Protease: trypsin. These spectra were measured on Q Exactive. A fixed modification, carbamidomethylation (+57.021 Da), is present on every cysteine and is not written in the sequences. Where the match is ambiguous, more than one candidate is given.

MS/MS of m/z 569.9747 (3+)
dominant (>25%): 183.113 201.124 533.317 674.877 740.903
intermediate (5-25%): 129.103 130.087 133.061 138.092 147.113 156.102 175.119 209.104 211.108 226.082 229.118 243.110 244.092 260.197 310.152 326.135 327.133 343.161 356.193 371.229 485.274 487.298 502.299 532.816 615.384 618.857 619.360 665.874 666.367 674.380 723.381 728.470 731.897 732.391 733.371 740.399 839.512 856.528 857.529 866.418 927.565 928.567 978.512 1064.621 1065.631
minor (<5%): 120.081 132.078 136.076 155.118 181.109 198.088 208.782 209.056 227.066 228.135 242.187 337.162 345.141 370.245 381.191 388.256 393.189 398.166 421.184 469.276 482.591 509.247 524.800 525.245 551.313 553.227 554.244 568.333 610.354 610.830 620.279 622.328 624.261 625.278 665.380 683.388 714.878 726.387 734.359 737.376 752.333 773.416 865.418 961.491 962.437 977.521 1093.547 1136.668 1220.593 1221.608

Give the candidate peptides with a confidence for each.
EVDQTAHAQLLNQLK
Probability correct: 99%
Other candidates: n/a

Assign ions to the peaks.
{"147.11": "y1", "260.20": "y2", "388.26": "y3", "502.30": "y4", "615.38": "y5", "728.47": "y6", "856.53": "y7", "927.57": "y8", "1064.62": "y9", "532.82": "y9^2", "568.33": "y10^2", "618.86": "y11^2", "740.40": "y13^2", "229.12": "b2", "129.10": "y1-18", "130.09": "y1-17", "242.19": "y2-18", "370.25": "y3-18", "371.23": "y3-17", "485.27": "y4-17", "674.38": "y12-17^2", "211.11": "b2-18", "326.14": "b3-18", "962.44": "b9-18", "201.12": "a2", "310.15": "TAH internal", "327.13": "DQT-18 internal", "337.16": "HAQ internal", "343.16": "VDQ internal", "345.14": "DQT internal", "356.19": "LNQ internal", "381.19": "TAHA internal", "469.28": "QLLN internal", "857.53": "y7 isotope"}

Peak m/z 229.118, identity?
The ion b2 accounts for m/z 229.118: the first 2 residues (EV), charge 1+.

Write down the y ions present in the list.
y1, y2, y3, y4, y5, y6, y7, y8, y9, y10, y11 and y13.

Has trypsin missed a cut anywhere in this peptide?
No, none.

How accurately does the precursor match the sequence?
Referenced to the computed m/z of 569.9723, the error is +4.2 ppm.